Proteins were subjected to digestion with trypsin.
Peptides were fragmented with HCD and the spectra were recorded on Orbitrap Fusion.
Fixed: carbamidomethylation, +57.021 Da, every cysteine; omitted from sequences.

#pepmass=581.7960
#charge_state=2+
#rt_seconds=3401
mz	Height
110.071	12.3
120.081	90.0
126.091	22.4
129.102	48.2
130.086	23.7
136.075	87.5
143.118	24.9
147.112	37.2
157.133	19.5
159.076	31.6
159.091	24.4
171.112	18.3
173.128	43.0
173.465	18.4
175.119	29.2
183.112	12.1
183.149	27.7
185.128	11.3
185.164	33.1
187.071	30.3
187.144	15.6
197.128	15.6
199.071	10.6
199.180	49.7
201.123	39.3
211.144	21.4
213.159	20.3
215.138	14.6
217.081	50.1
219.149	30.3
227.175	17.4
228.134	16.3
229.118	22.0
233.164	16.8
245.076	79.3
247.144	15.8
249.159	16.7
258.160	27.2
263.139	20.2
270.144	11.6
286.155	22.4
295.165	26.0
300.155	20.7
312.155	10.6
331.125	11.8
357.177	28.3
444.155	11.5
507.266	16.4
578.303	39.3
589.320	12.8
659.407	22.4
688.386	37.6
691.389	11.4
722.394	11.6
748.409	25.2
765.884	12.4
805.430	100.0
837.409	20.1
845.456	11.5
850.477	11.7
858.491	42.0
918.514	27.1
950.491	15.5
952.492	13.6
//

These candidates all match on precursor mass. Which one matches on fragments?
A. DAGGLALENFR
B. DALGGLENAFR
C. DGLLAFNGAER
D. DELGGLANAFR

DELGGLANAFR, candidate D.

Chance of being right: 0.99
Annotation: 805.43 y8, 120.08 imm. F, 245.08 b2, 217.08 a2, 578.30 y5, 175.12 y1, 357.18 int(ELGG), 918.51 y9, 748.41 y7, 300.16 int(ELG), 507.27 y4, 228.13 int(LGG), 691.39 y6